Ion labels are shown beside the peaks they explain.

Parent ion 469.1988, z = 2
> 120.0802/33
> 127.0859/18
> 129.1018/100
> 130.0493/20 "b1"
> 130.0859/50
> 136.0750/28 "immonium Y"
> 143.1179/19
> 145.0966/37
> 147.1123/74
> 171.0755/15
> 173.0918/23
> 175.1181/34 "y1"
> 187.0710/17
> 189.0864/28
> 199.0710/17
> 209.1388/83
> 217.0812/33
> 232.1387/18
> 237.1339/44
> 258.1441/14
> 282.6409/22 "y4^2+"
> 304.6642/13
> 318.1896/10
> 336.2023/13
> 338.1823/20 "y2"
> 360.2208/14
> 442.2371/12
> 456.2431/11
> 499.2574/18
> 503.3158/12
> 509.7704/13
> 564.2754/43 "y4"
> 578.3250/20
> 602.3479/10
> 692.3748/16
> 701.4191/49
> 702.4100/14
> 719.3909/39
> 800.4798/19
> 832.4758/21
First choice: (ac)-SEDPEYR [strong, 95%]
Elemental formula: C39H56N10O17; Calculated mass: 936.3825 Da; Share of listed intensity explained: 15%; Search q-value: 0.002; Precursor neutral mass: 936.383 Da; Order not fixed by the main ion series: E2-D3, P4-E5
Another precursor seems to contribute: HVVLENVK [z=2] - y1 147.1123, b2 237.1339, b3 336.2023, y3 360.2208, b5 578.3250, y5 602.3479, b6 692.3748, y6 701.4191, y7 800.4798

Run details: The sample was taken from Arabidopsis thaliana. Protease: trypsin. For these measurements the instrument was Orbitrap Exploris 480 and fragmentation was done by HCD.